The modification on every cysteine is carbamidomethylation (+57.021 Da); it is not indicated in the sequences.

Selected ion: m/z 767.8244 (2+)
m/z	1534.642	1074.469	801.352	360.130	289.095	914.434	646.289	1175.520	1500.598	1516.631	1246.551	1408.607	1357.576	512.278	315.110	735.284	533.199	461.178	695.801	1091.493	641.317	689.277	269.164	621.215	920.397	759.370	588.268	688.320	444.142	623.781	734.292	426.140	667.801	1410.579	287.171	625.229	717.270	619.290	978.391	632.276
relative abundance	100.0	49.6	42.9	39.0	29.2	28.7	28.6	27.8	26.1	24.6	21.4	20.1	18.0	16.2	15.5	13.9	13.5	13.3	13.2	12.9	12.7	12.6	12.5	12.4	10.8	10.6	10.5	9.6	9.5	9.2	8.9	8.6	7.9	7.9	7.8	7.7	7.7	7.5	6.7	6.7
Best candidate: CQATCLCEDKIH
ID confidence: almost certain
Modified residues: only the fixed ones | Intensity explained: 65% | Bond coverage: 8 of 11 | Organism: Mus musculus
Fragment matches:
precursor: 1534.642
y8: 1074.469
y6: 801.352
b3: 360.130
b2: 289.095
y7: 914.434
y9: 1175.520
y10: 1246.551
y11-17: 1357.576
y4: 512.278
internal-CEDK: 533.199
b4: 461.178
y5: 641.317
y2: 269.164
b5: 621.215
y9^2+: 588.268
y10^2+: 623.781
b6: 734.292
b10-17^2+: 625.229
b6-17: 717.270

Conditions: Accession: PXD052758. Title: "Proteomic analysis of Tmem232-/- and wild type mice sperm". The biological source of the sample is Mus musculus. Experimental condition: material: sperm from caudal epididymis; time: 8 weeks old; multiplexed genotypes: Tmem232 knockout and wild type. The enzyme used for digestion was trypsin. Source instrument: timsTOF Pro. The peak lists were processed by MaxQuant, which moves fragments of known charge to their 1+ m/z.